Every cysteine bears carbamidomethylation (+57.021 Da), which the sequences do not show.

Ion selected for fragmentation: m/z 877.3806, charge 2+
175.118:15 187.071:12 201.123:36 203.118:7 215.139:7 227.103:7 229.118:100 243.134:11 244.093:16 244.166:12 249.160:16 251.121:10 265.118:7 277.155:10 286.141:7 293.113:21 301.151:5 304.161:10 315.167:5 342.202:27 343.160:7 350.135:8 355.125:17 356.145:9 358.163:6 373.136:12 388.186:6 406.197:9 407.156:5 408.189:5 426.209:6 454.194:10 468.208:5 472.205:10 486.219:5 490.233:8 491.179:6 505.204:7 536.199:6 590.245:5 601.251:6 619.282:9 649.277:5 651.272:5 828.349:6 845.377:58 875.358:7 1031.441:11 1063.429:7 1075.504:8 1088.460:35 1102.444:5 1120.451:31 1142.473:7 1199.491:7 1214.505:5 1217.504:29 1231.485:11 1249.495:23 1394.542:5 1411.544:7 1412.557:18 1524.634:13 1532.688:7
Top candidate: unidentified
Neutral mass: 1752.747 Da

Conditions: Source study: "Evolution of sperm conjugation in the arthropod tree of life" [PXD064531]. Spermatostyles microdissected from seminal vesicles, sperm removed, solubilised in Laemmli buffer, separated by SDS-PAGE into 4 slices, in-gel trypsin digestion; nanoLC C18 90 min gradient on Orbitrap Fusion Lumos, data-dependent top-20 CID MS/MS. Conditions of this sample: organism: Cuerna striata; material: spermatostyles (pooled from several males); extract: SDS-PAGE gel slice, in-gel tryptic digest; fraction: gel slice 3. Protein digestion was performed with trypsin. The experiment used Orbitrap Fusion Lumos as its mass spectrometer.